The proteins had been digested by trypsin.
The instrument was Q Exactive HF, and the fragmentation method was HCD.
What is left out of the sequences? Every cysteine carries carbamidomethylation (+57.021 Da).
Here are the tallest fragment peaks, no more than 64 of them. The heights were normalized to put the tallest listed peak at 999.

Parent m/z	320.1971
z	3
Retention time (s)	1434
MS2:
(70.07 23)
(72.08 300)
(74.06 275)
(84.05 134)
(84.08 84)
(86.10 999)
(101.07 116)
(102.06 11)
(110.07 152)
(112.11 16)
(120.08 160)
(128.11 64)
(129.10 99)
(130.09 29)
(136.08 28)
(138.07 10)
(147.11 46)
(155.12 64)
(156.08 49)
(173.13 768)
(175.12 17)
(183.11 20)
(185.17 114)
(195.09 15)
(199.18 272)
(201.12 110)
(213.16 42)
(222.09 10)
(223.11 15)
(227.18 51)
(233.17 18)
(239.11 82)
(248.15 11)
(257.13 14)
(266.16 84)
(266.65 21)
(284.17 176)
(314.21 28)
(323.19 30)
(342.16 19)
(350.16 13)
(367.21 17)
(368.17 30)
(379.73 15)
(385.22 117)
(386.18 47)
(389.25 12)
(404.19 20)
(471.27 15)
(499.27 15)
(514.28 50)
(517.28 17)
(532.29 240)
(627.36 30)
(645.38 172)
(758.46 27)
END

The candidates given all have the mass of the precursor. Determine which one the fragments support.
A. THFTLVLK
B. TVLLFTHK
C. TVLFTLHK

(B)

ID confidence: 0.99
Labelled peaks: immonium L/I at 86.10, a2 at 173.13, immonium V at 72.08, y1 2+ at 74.06, int(LL-CO) at 199.18, y4 at 532.29, y2 at 284.17, y5 at 645.38, immonium F at 120.08, immonium H at 110.07, y3 at 385.22, int(VL-CO) at 185.17, b2 at 201.12, y1-H2O at 129.10, immonium K-NH3 at 84.08, y2-H2O at 266.16, int(TH) at 239.11, int(LL) at 227.18, y4-H2O at 514.28, int(FTH) at 386.18, y1 at 147.11, int(VL) at 213.16, y5-H2O at 627.36, int(FTH-H2O) at 368.17, y5 2+ at 323.19, y1-NH3 at 130.09, b3 at 314.21, y6 at 758.46, y4 2+ at 266.65, b2-H2O at 183.11, y3-H2O at 367.21, int(LFTH) at 499.27, y6 2+ at 379.73